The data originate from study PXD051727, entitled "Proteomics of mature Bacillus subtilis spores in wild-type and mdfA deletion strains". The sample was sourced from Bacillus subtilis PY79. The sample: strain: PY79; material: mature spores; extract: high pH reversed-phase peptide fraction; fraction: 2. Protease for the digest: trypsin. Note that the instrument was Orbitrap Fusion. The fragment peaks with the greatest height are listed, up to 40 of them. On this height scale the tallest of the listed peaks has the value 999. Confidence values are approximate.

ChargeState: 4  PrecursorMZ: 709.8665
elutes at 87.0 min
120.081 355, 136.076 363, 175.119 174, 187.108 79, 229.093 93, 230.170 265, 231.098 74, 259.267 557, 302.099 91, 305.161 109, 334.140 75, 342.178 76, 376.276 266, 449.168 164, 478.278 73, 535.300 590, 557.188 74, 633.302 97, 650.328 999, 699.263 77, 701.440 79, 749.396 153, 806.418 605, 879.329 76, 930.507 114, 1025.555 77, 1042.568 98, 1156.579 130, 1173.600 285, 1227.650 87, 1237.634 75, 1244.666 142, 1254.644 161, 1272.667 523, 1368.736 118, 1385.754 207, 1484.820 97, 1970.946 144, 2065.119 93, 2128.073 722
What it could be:
- TELK[TMT6plex]NDENVLVFGEDVGVNGGVFR, probability 90%
Precursor error: -8.3 ppm
Intensity explained: 45%
Backbone bonds with an ion: 10 of 23
Protein: Pyruvate dehydrogenase E1 component subunit beta (pdhB, P21882)
Position in protein: 16-39
Taxon: Bacillus subtilis
Stretches of unproven order: T1-E2, L3-K4, N5-D6, E7-N8, F12-N19, G21-F23
Interpreted peaks: 175.119 -> y1, 478.278 -> y4, 535.300 -> y5, 231.098 -> b2, 701.440 -> b4, 930.507 -> b6, 1173.600 -> b8, 1272.667 -> b9, 1385.754 -> b10, 1484.820 -> b11, 305.161 -> y2-NH3, 1156.579 -> b8-NH3, 1254.644 -> b9-H2O, 1368.736 -> b10-NH3, 1244.666 -> a9, 229.093 -> internal-NGG, 302.099 -> internal-GED, 334.140 -> internal-FGE, 449.168 -> internal-FGED, 120.081 -> Imm-F, 230.170 -> intact tag